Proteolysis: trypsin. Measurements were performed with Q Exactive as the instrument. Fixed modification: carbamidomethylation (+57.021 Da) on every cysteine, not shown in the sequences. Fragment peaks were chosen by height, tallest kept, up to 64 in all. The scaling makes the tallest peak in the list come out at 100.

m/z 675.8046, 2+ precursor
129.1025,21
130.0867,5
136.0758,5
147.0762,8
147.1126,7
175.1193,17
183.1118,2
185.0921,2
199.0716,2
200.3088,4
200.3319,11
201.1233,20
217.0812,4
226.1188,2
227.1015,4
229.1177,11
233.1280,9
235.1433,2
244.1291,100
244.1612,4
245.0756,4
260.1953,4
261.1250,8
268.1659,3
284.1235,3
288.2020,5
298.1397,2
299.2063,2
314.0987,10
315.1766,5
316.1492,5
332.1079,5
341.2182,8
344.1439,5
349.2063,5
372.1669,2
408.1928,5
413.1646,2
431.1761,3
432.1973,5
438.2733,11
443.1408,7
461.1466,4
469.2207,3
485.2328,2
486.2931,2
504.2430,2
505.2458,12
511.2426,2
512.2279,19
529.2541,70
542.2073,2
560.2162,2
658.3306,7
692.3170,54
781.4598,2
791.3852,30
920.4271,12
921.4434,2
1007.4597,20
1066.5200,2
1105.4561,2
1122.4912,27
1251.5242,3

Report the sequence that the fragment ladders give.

Precursor (2+) at m/z 675.8046: neutral mass 1349.595 Da.

Beginning at water plus a proton (19.018), read the y ions from the C-terminus:
y1 175.1193: +156.1015 = R
y3 432.1973: +257.0780 = tentatively C(+57.02) + P, order unknown
y4 529.2541: +97.0568 = P
y5 692.3170: +163.0629 = Y
y6 791.3852: +99.0682 = V
y7 920.4271: +129.0419 = E
y8 1007.4597: +87.0326 = S
y9 1122.4912: +115.0315 = D
y10 1251.5242: +129.0330 = E
Step from the last y ion to MH+: 99.08 = V

From the N-terminus, the b series, with one proton (1.007) as its origin:
b2 229.1177: +228.1104 = tentatively D + L/I, or E + V, or M + P, order unknown
b3 344.1439: +115.0262 = D
b4 431.1761: +87.0322 = S
b5 560.2162: +129.0401 = E

So far the sequence reads VEDSEVYP<gap 257.0780>R, with masses in place of the unread parts.

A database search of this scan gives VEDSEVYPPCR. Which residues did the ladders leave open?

257.0780: PC(cam), 257.083 by calculation
The peptide's calculated mass is 1349.592 Da.

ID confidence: near certain
Interpreted peaks: {"136.0758": "imm Y", "175.1193": "y1", "199.0716": "internal SE-H2O", "201.1233": "a2", "217.0812": "internal SE", "229.1177": "b2", "233.1280": "internal YP-CO", "245.0756": "internal ED", "261.1250": "internal YP", "314.0987": "internal EDS-H2O", "316.1492": "a3", "332.1079": "internal EDS", "344.1439": "b3", "413.1646": "b4-H2O", "431.1761": "b4", "432.1973": "y3", "461.1466": "internal EDSE", "511.2426": "y4-H2O", "512.2279": "y4-NH3", "529.2541": "y4", "542.2073": "b5-H2O", "560.2162": "b5", "692.3170": "y5", "791.3852": "y6", "920.4271": "y7", "1007.4597": "y8", "1105.4561": "y9-NH3", "1122.4912": "y9", "1251.5242": "y10"}